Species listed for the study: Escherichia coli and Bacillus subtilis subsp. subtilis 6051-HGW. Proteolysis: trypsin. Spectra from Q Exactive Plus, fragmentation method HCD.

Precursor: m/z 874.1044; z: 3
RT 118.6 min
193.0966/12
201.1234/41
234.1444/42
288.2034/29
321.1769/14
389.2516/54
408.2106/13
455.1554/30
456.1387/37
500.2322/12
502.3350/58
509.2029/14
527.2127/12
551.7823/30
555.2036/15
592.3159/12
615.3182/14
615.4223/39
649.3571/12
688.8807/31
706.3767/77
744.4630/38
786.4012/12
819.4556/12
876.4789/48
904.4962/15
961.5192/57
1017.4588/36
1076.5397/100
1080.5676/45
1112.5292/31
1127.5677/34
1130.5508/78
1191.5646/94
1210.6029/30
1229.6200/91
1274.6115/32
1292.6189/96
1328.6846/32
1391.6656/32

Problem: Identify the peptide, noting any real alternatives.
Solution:
1. SLSAQYEHTIVVTDN[Deamidated]GC[Carbamidomethyl]EILTLR - 0.99

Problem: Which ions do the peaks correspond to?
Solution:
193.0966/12 ?
201.1234/41 b2
234.1444/42 ?
288.2034/29 y2
321.1769/14 ?
389.2516/54 y3
408.2106/13 ?
455.1554/30 ?
456.1387/37 ?
500.2322/12 b9-H2O^2
502.3350/58 y4
509.2029/14 ?
527.2127/12 ?
551.7823/30 ?
555.2036/15 ?
592.3159/12 ?
615.3182/14 b11^2
615.4223/39 y5
649.3571/12 ?
688.8807/31 ?
706.3767/77 b13-H2O^2
744.4630/38 y6
786.4012/12 ?
819.4556/12 ?
876.4789/48 ?
904.4962/15 y7
961.5192/57 y8
1017.4588/36 b9
1076.5397/100 y9
1080.5676/45 ?
1112.5292/31 b10-H2O
1127.5677/34 ?
1130.5508/78 b10
1191.5646/94 y10
1210.6029/30 y21^2
1229.6200/91 b11
1274.6115/32 y11-H2O
1292.6189/96 y11
1328.6846/32 b12
1391.6656/32 ?

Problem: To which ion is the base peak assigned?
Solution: Ion: y9. m/z: 1076.5397. Corresponds to the last 9 residues (NGCEILTLR), charge 1+.

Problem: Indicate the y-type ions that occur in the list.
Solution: y2, y3, y4, y5, y6, y7, y8, y9, y10, y11 and y21.

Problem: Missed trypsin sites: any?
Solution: Missed cleavages: none.